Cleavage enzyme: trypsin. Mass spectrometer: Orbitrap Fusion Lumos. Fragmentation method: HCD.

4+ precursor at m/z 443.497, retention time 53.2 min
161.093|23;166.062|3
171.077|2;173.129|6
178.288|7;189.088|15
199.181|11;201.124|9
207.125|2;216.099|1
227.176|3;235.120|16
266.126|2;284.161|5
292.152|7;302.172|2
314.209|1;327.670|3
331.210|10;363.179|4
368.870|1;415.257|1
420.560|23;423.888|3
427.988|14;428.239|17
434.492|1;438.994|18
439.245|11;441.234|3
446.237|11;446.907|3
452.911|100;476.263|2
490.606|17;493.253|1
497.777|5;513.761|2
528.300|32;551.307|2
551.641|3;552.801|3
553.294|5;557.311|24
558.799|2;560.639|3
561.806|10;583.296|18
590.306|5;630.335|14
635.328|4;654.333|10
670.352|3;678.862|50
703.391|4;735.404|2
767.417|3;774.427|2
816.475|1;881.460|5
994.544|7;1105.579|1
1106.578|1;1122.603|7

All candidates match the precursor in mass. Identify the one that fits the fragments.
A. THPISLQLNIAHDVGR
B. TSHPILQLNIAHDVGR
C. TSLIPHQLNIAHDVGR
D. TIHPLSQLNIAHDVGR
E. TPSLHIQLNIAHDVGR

Candidate C, TSLIPHQLNIAHDVGR. b and y ions matched: 14 for A, 16 for B, 24 for C, 14 for D and 14 for E.

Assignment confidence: 0.99
Peak labels: {"452.911": "y12+++", "678.862": "y12++", "528.300": "y14+++", "557.311": "y15+++", "420.560": "y11+++", "161.093": "a2", "583.296": "y5", "438.994": "parent-H2O++++", "490.606": "y13+++", "235.120": "int PH", "189.088": "b2", "630.335": "y11++", "439.245": "parent-NH3++++", "199.181": "int LI-CO", "446.237": "y4", "561.806": "y10++", "654.333": "y6", "331.210": "y3", "201.124": "int SL", "292.152": "y5++", "1122.603": "y10", "994.544": "y9", "173.129": "int SL-CO", "590.306": "int PHQLN", "553.294": "y10-NH3++", "497.777": "y9++", "284.161": "b3-H2O", "881.460": "y8", "703.391": "int PHQLNI", "363.179": "int PHQ", "552.801": "y10-H2O++", "227.176": "int LI", "327.670": "y6++", "441.234": "y8++", "767.417": "y7", "670.352": "y12-NH3++", "302.172": "b3", "207.125": "int PH-CO", "171.077": "b2-H2O", "266.126": "int HQ", "476.263": "int IPHQ", "735.404": "y13++", "1106.578": "y10-NH3 iso1", "314.209": "int SLI", "1105.579": "y10-NH3", "493.253": "int HQLN", "415.257": "b4"}